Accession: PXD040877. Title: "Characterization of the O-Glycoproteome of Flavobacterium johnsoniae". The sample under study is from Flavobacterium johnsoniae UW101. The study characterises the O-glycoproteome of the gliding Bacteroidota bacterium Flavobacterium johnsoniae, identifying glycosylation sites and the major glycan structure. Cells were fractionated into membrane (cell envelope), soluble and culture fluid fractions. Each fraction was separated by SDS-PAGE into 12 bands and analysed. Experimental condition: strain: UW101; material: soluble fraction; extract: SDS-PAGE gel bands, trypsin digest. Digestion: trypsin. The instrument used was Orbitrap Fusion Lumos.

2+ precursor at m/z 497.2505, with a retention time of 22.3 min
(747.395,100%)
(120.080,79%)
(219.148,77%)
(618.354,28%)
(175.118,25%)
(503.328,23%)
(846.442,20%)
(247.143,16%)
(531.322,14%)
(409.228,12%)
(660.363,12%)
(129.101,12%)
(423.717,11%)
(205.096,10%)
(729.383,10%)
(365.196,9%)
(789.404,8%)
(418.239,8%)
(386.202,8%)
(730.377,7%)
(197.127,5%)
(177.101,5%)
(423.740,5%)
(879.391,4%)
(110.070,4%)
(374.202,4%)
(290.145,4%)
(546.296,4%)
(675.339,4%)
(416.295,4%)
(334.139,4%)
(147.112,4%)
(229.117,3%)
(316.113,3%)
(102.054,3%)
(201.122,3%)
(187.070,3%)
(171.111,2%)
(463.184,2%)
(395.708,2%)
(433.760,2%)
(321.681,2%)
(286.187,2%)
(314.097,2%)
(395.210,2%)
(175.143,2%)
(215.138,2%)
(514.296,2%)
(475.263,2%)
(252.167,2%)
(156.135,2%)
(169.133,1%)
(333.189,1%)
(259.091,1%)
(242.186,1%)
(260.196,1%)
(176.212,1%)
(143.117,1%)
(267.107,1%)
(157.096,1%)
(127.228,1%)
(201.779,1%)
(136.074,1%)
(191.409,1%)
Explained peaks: 175.118 (y1) | 290.145 (y2) | 418.239 (y3) | 531.322 (y4) | 660.363 (y5) | 789.404 (y6) | 395.210 (y6++) | 423.717 (y7++) | 205.096 (b2) | 334.139 (b3) | 463.184 (b4) | 514.296 (y4-NH3) | 321.681 (y5-H2O++) | 386.202 (y6-H2O++) | 177.101 (a2) | 316.113 (GEE internal) | 102.054 (E immonium) | 120.080 (F immonium)
Interpretation: FGEELKDR
Conf.: almost certain
Other candidates: none in contention
PTMs: none; Theoretical neutral mass: 992.4927 Da; Precursor error: -6.3 ppm; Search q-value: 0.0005; Measured neutral mass: 992.486 Da; Peptide ends: one end was not made by the enzyme; Stretches of unproven order: none